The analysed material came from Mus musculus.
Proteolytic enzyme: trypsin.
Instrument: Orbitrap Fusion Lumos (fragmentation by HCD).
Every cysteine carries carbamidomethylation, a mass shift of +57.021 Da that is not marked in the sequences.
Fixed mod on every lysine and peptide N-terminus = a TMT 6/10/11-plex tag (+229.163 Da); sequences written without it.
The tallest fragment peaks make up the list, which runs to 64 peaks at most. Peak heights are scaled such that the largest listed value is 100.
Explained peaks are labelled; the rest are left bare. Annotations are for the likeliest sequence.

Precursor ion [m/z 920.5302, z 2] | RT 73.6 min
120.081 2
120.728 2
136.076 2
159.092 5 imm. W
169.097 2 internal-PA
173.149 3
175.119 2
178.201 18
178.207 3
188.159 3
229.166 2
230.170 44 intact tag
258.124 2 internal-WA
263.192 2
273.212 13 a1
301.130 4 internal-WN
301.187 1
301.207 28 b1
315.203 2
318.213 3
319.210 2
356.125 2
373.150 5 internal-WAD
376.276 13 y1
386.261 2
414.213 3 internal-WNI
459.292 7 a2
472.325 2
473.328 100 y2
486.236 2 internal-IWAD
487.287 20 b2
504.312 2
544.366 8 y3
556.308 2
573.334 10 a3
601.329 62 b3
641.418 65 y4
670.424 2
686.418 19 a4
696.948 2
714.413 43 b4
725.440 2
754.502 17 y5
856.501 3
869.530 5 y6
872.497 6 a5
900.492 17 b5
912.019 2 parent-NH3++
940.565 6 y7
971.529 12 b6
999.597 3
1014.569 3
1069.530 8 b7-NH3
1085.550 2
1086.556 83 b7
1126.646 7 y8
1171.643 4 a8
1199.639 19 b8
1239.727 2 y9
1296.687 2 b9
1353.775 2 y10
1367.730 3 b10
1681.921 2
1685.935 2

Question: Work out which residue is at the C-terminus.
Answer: That is lysine (K).

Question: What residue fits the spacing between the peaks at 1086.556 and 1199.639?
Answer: The observed gap, 113.083, agrees with the residue mass of leucine or isoleucine (L/I), 113.084.

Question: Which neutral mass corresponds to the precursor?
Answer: 1839.046 Da, obtained as 2 × (m/z − 1.00728).

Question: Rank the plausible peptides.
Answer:
1. AWNIWADIPAPK, probability 99%

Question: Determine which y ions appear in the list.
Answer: y1, y2, y3, y4, y5, y6, y7, y8, y9 and y10.